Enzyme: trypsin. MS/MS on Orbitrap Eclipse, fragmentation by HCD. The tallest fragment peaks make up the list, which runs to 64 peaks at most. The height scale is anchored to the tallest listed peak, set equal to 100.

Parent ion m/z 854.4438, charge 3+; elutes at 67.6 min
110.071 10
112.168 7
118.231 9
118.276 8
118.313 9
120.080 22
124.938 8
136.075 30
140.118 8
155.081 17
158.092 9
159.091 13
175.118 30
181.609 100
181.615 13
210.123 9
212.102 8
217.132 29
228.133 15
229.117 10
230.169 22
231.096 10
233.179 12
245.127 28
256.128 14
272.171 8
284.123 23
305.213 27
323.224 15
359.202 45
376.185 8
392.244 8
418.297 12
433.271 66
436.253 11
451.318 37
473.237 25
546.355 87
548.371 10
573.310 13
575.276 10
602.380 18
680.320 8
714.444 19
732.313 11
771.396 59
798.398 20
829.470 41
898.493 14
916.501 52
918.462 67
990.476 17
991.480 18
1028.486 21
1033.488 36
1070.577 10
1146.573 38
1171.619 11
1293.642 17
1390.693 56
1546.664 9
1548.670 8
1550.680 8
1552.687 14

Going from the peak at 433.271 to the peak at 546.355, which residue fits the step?
The match is leucine or isoleucine (L/I): gap 113.084, residue mass 113.084.

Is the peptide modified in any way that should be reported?
Affirmative: a TMTpro tag on the N-terminus.

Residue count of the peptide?
Residues: 21.

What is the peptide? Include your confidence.
(tmtpro)-QLPADSPGTPFLDFPVTDSPR [0.99]

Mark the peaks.
mz,ion
546.355,b2
918.462,y8
433.271,b1
771.396,y7
1390.693,y12
916.501,b6
359.202,y3
829.470,b5
1146.573,y10
1033.488,y9
175.118,y1
217.132,int PF-CO
245.127,int PF
305.213,whole tag
473.237,int PFLD
284.123,int PAD
120.080,immonium F
714.444,b4
1293.642,y11
155.081,int PG
256.128,int PGT
898.493,b6-H2O
1171.619,b9
575.276,y5
1070.577,b8
229.117,int LD
158.092,y1-NH3
272.171,y2
376.185,int FLD

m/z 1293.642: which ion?
Peak at m/z 1293.642, assigned y11: the last 11 residues (FLDFPVTDSPR), charge 1+.

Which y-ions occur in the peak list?
y1, y2, y3, y5, y7, y8, y9, y10, y11 and y12.